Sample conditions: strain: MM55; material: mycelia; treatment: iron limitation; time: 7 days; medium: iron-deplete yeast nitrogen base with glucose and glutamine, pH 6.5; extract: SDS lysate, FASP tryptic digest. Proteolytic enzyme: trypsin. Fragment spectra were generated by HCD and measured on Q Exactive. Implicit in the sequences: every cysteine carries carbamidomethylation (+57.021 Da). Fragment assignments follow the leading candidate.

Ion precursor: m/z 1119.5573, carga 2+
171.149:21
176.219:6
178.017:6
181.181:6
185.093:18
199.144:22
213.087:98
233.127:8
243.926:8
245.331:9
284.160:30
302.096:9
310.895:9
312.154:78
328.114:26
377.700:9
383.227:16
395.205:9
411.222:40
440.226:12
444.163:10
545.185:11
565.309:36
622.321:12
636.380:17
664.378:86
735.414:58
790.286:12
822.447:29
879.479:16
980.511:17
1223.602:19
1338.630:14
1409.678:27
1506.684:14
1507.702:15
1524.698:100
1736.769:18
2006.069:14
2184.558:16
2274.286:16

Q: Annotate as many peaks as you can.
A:
internal VV-CO	171.149
internal DP-CO	185.093
internal VV	199.144
internal DP	213.087
internal ADD	302.096
internal PDV	312.154
internal DPD	328.114
b4+	395.205
internal PDVV	411.222
b6+	565.309
a7+	636.380
b7+	664.378
b8+	735.414
b9+	822.447
b10+	879.479
b11+	980.511
b14+	1223.602
b15+	1338.630
b16+	1409.678
b17-H2O+	1506.684
b17+	1524.698
b19+	1736.769

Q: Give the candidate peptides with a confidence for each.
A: HGISGLVASGTGADDADPDVVVVS
Certainty: 90%

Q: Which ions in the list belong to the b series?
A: b4, b6, b7, b8, b9, b10, b11, b14, b15, b16, b17 and b19.

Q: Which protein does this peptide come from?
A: Endothelin-converting enzyme 1 (MMYC01_201511, A0A175WEE0), residues 229 to 252.

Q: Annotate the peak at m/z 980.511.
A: At m/z 980.511 the ion is b11+, which denotes the first 11 residues (HGISGLVASGT), charge 1+.